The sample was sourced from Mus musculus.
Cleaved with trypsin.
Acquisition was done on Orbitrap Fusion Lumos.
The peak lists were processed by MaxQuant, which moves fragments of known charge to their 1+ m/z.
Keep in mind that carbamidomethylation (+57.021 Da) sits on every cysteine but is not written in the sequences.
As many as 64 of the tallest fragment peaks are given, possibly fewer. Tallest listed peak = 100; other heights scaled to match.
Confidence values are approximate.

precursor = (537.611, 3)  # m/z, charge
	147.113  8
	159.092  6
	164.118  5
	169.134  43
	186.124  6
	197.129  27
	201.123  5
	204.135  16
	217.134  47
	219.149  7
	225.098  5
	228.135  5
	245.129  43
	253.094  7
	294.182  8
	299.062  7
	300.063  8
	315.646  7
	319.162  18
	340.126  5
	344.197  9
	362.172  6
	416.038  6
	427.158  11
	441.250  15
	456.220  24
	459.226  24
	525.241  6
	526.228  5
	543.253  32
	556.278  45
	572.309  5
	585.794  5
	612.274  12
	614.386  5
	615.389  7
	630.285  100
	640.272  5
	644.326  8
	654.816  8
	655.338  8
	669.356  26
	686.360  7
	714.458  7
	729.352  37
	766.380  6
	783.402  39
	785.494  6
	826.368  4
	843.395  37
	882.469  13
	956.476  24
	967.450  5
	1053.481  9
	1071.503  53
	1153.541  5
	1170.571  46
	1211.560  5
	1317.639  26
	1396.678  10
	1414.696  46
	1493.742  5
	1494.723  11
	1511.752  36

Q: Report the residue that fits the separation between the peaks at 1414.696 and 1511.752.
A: Gap 97.056: proline (P), residue mass 97.053.

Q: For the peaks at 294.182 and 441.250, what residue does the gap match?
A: The gap equals 147.068 and corresponds to phenylalanine (F), which has a residue mass of 147.068.

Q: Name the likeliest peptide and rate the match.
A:
1. VPPFVDLNVSSHDGK | 99%

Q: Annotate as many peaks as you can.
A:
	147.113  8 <y1>
	159.092  6 <unknown>
	164.118  5 <unknown>
	169.134  43 <a2>
	186.124  6 <y2-H2O>
	197.129  27 <b2>
	201.123  5 <unknown>
	204.135  16 <y2>
	217.134  47 <int. PF-CO>
	219.149  7 <unknown>
	225.098  5 <int. SH>
	228.135  5 <int. LN>
	245.129  43 <int. PF>
	253.094  7 <int. HD>
	294.182  8 <b3>
	299.062  7 <unknown>
	300.063  8 <unknown>
	315.646  7 <y6²⁺>
	319.162  18 <y3>
	340.126  5 <int. SHD>
	344.197  9 <int. PFV>
	362.172  6 <int. FVD>
	416.038  6 <unknown>
	427.158  11 <int. SSHD>
	441.250  15 <b4>
	456.220  24 <y4>
	459.226  24 <int. PFVD>
	525.241  6 <y5-H2O>
	526.228  5 <y5-NH3>
	543.253  32 <y5>
	556.278  45 <int. PPFVD>
	572.309  5 <int. PFVDL>
	585.794  5 <y11²⁺>
	612.274  12 <y6-H2O>
	614.386  5 <unknown>
	615.389  7 <unknown>
	630.285  100 <y6>
	640.272  5 <unknown>
	644.326  8 <unknown>
	654.816  8 <unknown>
	655.338  8 <b6>
	669.356  26 <int. PPFVDL>
	686.360  7 <unknown>
	714.458  7 <unknown>
	729.352  37 <y7>
	766.380  6 <unknown>
	783.402  39 <unknown>
	785.494  6 <unknown>
	826.368  4 <y8-NH3>
	843.395  37 <y8>
	882.469  13 <b8>
	956.476  24 <y9>
	967.450  5 <unknown>
	1053.481  9 <unknown>
	1071.503  53 <y10>
	1153.541  5 <y11-NH3>
	1170.571  46 <y11>
	1211.560  5 <unknown>
	1317.639  26 <y12>
	1396.678  10 <y13-H2O>
	1414.696  46 <y13>
	1493.742  5 <y14-H2O>
	1494.723  11 <y14-NH3>
	1511.752  36 <y14>

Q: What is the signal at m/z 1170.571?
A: The identity of the m/z 1170.571 peak is y11: the last 11 residues (VDLNVSSHDGK), charge 1+.

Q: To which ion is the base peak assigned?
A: That peak, m/z 630.285, is y6: the last 6 residues (SSHDGK), charge 1+.

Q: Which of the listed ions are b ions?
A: b2, b3, b4, b6 and b8.

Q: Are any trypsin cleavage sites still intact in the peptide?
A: The peptide contains none.